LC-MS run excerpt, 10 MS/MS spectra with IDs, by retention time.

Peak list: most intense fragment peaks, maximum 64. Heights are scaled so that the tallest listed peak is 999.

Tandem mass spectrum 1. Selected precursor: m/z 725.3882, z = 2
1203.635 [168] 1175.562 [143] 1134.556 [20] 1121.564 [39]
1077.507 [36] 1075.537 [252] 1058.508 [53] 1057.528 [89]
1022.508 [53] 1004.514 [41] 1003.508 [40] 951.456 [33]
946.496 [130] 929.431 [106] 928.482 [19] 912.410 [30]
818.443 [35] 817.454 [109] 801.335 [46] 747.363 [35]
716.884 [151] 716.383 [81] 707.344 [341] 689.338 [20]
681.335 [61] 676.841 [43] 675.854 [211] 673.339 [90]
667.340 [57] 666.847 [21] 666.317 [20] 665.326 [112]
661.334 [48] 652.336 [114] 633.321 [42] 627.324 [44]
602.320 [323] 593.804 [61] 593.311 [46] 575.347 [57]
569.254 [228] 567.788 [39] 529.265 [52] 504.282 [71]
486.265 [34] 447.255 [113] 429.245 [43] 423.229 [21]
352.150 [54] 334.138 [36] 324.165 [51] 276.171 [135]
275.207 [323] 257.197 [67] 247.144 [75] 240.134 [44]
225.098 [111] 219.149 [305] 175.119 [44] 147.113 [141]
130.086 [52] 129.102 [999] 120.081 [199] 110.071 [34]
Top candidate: VFKEENQKGDKK (99%)
Elemental formula: C63H104N18O21 | Cleavages seen: 10 of 11 | Measured neutral mass: 1448.762 Da
Annotated peaks: 129.102 (y1-H2O); 275.207 (y2); 602.320 (y10^2); 219.149 (a2); 1075.537 (y9); 675.854 (y11^2); 120.081 (immonium F); 1203.635 (y10); 716.884 (prec-NH3^2); 1175.562 (b10); 147.113 (y1); 276.171 (internal FK); 946.496 (y8); 652.336 (b11^2); 447.255 (y4); 817.454 (y7); 1057.528 (y9-H2O); 716.383 (prec-H2O^2); 247.144 (b2); 504.282 (b4); 257.197 (y2-H2O); 593.804 (y10-NH3^2); 667.340 (y11-NH3^2); 575.347 (y5); 1058.508 (y9-NH3); 130.086 (y1-NH3); 529.265 (y9-H2O^2); 593.311 (y10-H2O^2); 429.245 (y4-H2O); 633.321 (b5); 1004.514 (b8 M+1); 1003.508 (b8); 747.363 (b6); 486.265 (b4-H2O); 666.847 (y11-H2O^2); 928.482 (y8-H2O)

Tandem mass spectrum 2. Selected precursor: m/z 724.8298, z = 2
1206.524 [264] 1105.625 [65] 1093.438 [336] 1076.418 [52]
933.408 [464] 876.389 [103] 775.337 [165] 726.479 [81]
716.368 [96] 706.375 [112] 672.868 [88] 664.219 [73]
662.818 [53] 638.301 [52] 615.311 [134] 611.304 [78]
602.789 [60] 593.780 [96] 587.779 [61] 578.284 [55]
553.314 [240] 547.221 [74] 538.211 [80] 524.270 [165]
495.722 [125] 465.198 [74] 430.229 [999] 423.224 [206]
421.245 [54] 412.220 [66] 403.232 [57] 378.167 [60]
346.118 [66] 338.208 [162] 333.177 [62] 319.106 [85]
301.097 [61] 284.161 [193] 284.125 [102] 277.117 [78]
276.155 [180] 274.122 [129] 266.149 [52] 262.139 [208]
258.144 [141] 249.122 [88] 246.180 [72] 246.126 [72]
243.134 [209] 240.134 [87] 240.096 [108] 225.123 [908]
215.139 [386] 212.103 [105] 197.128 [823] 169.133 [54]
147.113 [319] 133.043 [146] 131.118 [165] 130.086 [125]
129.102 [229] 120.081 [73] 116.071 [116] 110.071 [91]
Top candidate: (ac)-TVLC(cam)GTC(cam)GQPADK (99%)
Elemental formula: C58H97N17O22S2 | Cleavages seen: 10 of 12 | Measured neutral mass: 1447.645 Da
Annotated peaks: 430.229 (y4); 225.123 (b2-H2O); 933.408 (y9); 215.139 (a2); 1093.438 (y10); 147.113 (y1); 1206.524 (y11); 129.102 (y1-H2O); 243.134 (b2); 262.139 (y2); 775.337 (y7); 338.208 (b3-H2O); 133.043 (immonium C(cam)); 615.311 (y6); 274.122 (internal LC(cam)); 130.086 (y1-NH3); 116.071 (a1); 876.389 (y8); 284.125 (internal PAD); 319.106 (internal C(cam)GT); 547.221 (y10^2); 246.126 (internal LC(cam)-CO); 412.220 (y4-H2O); 346.118 (internal C(cam)GQ); 333.177 (y3); 301.097 (internal C(cam)GT-H2O); 1076.418 (y10-NH3)

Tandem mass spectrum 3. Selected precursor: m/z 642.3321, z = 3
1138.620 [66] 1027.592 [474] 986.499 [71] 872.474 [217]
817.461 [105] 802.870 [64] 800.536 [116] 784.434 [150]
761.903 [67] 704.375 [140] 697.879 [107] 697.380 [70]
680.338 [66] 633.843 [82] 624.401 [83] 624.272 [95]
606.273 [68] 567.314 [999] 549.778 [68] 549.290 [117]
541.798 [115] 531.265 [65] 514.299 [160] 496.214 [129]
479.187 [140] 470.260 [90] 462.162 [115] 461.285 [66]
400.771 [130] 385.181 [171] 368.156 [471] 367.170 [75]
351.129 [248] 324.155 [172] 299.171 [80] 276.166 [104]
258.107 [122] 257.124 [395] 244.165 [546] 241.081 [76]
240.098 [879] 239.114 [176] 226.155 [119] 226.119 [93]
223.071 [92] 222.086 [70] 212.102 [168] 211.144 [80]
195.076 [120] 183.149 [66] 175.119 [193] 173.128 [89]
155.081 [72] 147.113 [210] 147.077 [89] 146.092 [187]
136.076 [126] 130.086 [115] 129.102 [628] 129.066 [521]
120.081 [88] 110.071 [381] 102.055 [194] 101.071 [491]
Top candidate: EQQQQQQPLLHPPEPK (99%)
Elemental formula: C84H133N25O27 | Cleavages seen: 8 of 15 | Measured neutral mass: 1923.974 Da
Annotated peaks: 567.314 (y5); 240.098 (b2-H2O); 129.102 (y1-H2O); 244.165 (y2); 101.071 (immonium Q); 1027.592 (y9); 368.156 (b3-H2O); 257.124 (internal QQ); 110.071 (immonium H); 147.113 (y1); 102.055 (a1); 324.155 (internal PPE); 385.181 (internal QQQ); 514.299 (y9^2); 704.375 (y6); 496.214 (b4-H2O); 258.107 (b2); 226.155 (y2-H2O); 130.086 (y1-NH3); 697.879 (y12-NH3^2); 817.461 (y7); 624.272 (b5-H2O); 226.119 (internal QP); 470.260 (y4); 633.843 (y11-NH3^2); 211.144 (internal PL); 241.081 (b2-NH3); 697.380 (y12-H2O^2); 761.903 (y13-NH3^2); 1138.620 (y10-NH3); 183.149 (internal PL-CO); 461.285 (internal PLLH)

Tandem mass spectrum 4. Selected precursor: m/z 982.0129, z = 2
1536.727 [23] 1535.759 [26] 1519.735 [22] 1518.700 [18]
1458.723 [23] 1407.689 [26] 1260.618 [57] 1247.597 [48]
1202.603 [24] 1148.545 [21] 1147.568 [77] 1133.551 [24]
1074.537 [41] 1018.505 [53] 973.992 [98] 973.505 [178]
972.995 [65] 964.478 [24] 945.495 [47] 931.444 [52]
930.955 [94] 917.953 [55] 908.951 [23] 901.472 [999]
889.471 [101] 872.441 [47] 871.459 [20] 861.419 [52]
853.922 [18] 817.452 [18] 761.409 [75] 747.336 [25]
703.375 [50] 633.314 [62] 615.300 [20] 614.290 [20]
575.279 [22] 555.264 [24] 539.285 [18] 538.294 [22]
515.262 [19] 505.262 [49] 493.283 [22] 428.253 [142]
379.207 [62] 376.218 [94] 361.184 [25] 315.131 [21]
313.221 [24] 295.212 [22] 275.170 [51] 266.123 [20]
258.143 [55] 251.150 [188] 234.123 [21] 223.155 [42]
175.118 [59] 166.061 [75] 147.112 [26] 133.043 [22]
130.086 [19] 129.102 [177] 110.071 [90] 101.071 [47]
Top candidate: KLADQFLEEQKQETQK (99%)
Elemental formula: C85H139N23O30 | Cleavages seen: 15 of 15 | Measured neutral mass: 1962.011 Da
Annotated peaks: 973.505 (prec-NH3^2); 129.102 (y1-H2O); 428.253 (b4); 889.471 (y7); 376.218 (y3); 1147.568 (y9); 761.409 (y6); 972.995 (prec-H2O^2); 633.314 (y5); 1260.618 (y10); 917.953 (y15^2); 258.143 (y2-NH3); 1018.505 (y8); 861.419 (y14^2); 275.170 (y2); 703.375 (b6); 505.262 (y4); 872.441 (y7-NH3); 101.071 (immonium Q); 945.495 (b8); 1074.537 (b9); 1535.759 (y12); 147.112 (y1); 1407.689 (y11); 1202.603 (b10); 313.221 (b3); 908.951 (b15^2); 1458.723 (b12); 538.294 (b5-H2O); 295.212 (b3-H2O); 315.131 (internal ADQ); 871.459 (y7-H2O); 615.300 (y5-H2O); 130.086 (y1-NH3); 539.285 (b5-NH3)

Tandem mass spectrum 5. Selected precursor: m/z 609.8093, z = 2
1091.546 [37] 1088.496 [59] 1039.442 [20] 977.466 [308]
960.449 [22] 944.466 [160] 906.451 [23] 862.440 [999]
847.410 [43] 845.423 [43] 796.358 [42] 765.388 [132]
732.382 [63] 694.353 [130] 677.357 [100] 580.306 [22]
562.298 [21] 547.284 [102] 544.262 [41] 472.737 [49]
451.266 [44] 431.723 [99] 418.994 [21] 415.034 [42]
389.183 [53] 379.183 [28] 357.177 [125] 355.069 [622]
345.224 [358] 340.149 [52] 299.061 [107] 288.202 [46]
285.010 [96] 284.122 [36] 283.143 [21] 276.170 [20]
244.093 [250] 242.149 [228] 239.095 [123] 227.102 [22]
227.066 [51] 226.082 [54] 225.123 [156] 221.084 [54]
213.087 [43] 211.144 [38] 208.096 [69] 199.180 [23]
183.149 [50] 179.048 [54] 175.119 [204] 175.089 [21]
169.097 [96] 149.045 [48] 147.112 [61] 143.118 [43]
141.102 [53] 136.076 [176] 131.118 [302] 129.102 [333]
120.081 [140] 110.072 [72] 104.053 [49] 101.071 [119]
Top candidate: IQDPAFSDGIR (99%)
Elemental formula: C53H83N15O18 | Cleavages seen: 8 of 10 | Measured neutral mass: 1217.604 Da
Annotated peaks: 862.440 (y8); 345.224 (y3); 977.466 (y9); 244.093 (internal QD); 242.149 (b2); 175.119 (y1); 225.123 (b2-NH3); 120.081 (immonium F); 765.388 (y7); 694.353 (y6); 357.177 (b3); 101.071 (immonium Q); 547.284 (y5); 431.723 (y8^2); 169.097 (internal PA); 1088.496 (y10-NH3); 141.102 (internal PA-CO); 340.149 (b3-NH3); 288.202 (y2); 213.087 (internal DP); 544.262 (y10-H2O^2); 284.122 (internal DPA); 960.449 (y9-NH3)

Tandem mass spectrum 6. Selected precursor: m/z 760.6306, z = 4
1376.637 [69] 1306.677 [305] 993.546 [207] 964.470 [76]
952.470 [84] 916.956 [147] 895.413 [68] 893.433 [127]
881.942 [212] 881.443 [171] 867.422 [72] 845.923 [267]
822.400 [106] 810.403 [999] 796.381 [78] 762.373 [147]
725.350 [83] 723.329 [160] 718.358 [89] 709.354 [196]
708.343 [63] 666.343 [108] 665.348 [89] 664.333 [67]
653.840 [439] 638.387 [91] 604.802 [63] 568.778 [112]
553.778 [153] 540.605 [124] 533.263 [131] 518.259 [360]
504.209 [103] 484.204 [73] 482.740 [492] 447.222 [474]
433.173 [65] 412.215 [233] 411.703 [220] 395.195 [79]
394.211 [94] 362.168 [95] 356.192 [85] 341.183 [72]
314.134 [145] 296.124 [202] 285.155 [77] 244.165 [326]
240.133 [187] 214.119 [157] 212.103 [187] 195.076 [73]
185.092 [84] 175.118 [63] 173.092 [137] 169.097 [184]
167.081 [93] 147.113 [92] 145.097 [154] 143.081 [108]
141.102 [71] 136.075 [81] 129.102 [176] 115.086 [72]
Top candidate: TAPAAPAEDAVAAAAAAPSEPSEPSRPSPQPK (90%)
Elemental formula: C130H207N37O47 | Cleavages seen: 15 of 31 | Measured neutral mass: 3038.493 Da
Annotated peaks: 810.403 (y15^2); 653.840 (y12^2); 244.165 (y2); 1306.677 (y12); 845.923 (y16^2); 412.215 (b5); 881.942 (y17^2 M+1); 993.546 (y9); 296.124 (internal PSE-H2O); 709.354 (b8); 240.133 (internal APA); 169.097 (internal AP); 129.102 (y1-H2O); 881.443 (y17^2); 214.119 (internal AAA); 145.097 (a2); 916.956 (y18^2); 314.134 (internal PSE); 173.092 (b2); 540.605 (y15^3); 143.081 (internal AA); 394.211 (b5-H2O); 167.081 (internal PS-H2O); 147.113 (y1); 718.358 (y13^2); 952.470 (y19^2); 185.092 (internal PS); 285.155 (internal AAAA); 484.204 (internal PAEDA); 341.183 (b4); 867.422 (a10); 115.086 (internal AA-CO); 141.102 (internal AP-CO); 895.413 (b10)

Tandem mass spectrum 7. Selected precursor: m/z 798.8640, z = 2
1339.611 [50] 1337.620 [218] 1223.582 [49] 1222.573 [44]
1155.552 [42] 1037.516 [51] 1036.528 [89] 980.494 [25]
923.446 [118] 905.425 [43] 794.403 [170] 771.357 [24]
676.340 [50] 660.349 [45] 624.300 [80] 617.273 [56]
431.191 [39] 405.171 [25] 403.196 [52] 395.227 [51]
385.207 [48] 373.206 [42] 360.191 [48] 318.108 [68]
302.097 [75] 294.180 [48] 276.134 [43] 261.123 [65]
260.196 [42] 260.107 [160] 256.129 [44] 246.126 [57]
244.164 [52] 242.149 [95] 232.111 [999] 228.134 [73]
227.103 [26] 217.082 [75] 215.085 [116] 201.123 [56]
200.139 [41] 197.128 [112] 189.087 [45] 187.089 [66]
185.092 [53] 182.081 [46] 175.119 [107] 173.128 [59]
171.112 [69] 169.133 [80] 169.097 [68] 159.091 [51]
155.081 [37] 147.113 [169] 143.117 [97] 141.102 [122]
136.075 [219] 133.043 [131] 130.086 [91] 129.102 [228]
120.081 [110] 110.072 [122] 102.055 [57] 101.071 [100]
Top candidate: C(cam)VN(deam)GEIEGLNDTFK (99%)
Elemental formula: C67H105N17O26S | Cleavages seen: 8 of 13 | Measured neutral mass: 1595.713 Da
Annotated peaks: 232.111 (a2); 129.102 (y1-H2O); 1337.620 (y12); 794.403 (y7); 147.113 (y1); 260.107 (b2); 133.043 (a1); 923.446 (y8); 120.081 (immonium F); 143.117 (internal GL-CO); 130.086 (y1-NH3); 1036.528 (y9); 624.300 (y5); 217.082 (internal DT); 302.097 (internal N(deam)GE); 228.134 (internal LN); 171.112 (internal GL); 102.055 (immonium E); 395.227 (y3); 294.180 (y2); 189.087 (internal DT-CO); 905.425 (y8-H2O); 200.139 (internal LN-CO)

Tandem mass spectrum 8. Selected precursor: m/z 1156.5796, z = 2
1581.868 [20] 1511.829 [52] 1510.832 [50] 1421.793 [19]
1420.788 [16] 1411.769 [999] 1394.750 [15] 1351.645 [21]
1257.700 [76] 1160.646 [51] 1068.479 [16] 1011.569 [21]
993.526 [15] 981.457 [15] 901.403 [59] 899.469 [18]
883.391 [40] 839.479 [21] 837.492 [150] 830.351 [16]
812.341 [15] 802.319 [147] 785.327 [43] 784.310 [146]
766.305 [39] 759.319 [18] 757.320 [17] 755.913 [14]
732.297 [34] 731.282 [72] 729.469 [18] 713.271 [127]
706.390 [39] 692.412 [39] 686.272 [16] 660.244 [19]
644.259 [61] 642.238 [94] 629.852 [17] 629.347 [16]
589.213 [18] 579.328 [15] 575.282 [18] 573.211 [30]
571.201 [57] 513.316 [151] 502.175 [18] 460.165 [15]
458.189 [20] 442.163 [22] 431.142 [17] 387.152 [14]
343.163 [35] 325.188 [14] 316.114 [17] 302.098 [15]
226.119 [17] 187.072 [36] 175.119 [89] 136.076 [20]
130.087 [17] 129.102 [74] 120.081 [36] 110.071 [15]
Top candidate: SADGEEAAAVPGPPPEPQVPQLR (99%)
Elemental formula: C100H158N28O35 | Cleavages seen: 11 of 22 | Measured neutral mass: 2311.145 Da
Annotated peaks: 1411.769 (y13); 513.316 (y4); 837.492 (y7); 802.319 (b9); 784.310 (b9-H2O); 713.271 (b8-H2O); 642.238 (b7-H2O); 175.119 (y1); 1257.700 (y11); 731.282 (b8); 901.403 (b10); 571.201 (b6-H2O); 1511.829 (y14 M+1); 1160.646 (y10); 1510.832 (y14); 883.391 (b10-H2O); 706.390 (y13^2); 187.072 (internal AD); 343.163 (internal EAAA); 442.163 (b5-H2O); 1581.868 (y15); 660.244 (b7); 575.282 (internal PGPPPE); 589.213 (b6); 431.142 (internal DGEE); 629.852 (y11^2 M+1); 226.119 (internal PQ); 316.114 (internal GEE); 629.347 (y11^2); 302.098 (internal DGE); 460.165 (b5); 1394.750 (y13-NH3); 387.152 (internal GEEA); 325.188 (internal PQV); 755.913 (y14^2)

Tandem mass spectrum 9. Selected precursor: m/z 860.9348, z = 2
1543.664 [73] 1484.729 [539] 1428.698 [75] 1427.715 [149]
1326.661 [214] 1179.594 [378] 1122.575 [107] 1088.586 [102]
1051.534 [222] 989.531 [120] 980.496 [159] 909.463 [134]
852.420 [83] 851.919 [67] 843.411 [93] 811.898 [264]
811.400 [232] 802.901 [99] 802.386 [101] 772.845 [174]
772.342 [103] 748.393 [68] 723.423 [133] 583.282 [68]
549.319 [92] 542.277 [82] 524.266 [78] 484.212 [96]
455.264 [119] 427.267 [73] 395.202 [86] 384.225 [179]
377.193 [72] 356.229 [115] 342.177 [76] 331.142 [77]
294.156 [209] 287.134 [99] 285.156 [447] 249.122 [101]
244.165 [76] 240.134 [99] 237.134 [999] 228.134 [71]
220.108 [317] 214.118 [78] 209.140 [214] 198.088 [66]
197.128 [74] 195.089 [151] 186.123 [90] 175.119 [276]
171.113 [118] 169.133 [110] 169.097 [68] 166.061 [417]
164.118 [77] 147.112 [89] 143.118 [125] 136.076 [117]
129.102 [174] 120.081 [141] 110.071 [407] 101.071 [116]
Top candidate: VHGTFGAAAC(cam)SIGFAVR (99%)
Elemental formula: C76H117N23O21S | Cleavages seen: 11 of 16 | Measured neutral mass: 1719.855 Da
Annotated peaks: 237.134 (b2); 1484.729 (y15); 110.071 (immonium H); 1179.594 (y12); 175.119 (y1); 811.898 (y16^2 M+1); 811.400 (y16^2); 1051.534 (y10); 1326.661 (y13); 209.140 (a2); 294.156 (b3); 980.496 (y9); 195.089 (internal HG); 1427.715 (y14); 120.081 (immonium F); 909.463 (y8); 143.118 (internal IG-CO); 171.113 (internal IG); 1122.575 (y11); 802.386 (y16-H2O^2); 249.122 (internal TF); 549.319 (y5); 395.202 (b4); 852.420 (prec-NH3^2); 542.277 (b5); 214.118 (internal AAA); 524.266 (b5-H2O); 377.193 (b4-H2O); 851.919 (prec-H2O^2)

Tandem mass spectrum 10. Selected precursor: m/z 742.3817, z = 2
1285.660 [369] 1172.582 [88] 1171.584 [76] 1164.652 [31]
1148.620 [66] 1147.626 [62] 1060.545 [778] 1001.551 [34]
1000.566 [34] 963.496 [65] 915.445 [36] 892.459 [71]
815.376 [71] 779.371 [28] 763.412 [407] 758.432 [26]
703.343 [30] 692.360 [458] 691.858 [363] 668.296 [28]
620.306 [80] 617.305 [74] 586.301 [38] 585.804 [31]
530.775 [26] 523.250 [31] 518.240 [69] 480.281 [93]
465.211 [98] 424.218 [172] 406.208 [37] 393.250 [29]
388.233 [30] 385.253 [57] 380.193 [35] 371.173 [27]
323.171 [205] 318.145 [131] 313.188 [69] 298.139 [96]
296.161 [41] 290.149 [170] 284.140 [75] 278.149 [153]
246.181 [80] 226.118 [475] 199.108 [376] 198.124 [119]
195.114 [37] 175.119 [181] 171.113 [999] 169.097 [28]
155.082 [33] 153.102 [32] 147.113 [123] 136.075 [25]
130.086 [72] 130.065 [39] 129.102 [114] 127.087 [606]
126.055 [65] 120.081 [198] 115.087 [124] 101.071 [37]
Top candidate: TPPQPAEPWSFVK (99%)
Elemental formula: C71H102N16O19 | Cleavages seen: 11 of 12 | Measured neutral mass: 1482.749 Da
Annotated peaks: 171.113 (a2); 1060.545 (y9); 226.118 (internal PQ); 692.360 (y12^2 M+1); 763.412 (y6); 199.108 (b2); 1285.660 (y11); 691.858 (y12^2); 323.171 (internal PPQ); 120.081 (immonium F); 424.218 (b4); 278.149 (b3-H2O); 147.113 (y1); 198.124 (internal PQ-CO); 129.102 (y1-H2O); 298.139 (internal PAE); 480.281 (y4); 1172.582 (y10-NH3 M+1); 620.306 (internal PPQPAE); 246.181 (y2); 1171.584 (y10-NH3); 284.140 (internal PW); 617.305 (internal PWSFV); 130.086 (y1-NH3); 892.459 (y7); 518.240 (internal PWSF); 963.496 (y8); 296.161 (b3); 586.301 (y10-H2O^2 M+1); 101.071 (immonium Q); 406.208 (b4-H2O); 195.114 (internal PP); 585.804 (y10-H2O^2); 523.250 (internal PQPAE); 703.343 (b7-H2O); 393.250 (y3); 169.097 (internal PA); 371.173 (internal PWS); 530.775 (y9^2)

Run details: Species sampled: Homo sapiens. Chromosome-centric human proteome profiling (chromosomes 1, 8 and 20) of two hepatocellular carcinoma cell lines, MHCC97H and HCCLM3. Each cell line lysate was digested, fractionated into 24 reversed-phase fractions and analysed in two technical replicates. The spectra were recorded with HCD fragmentation.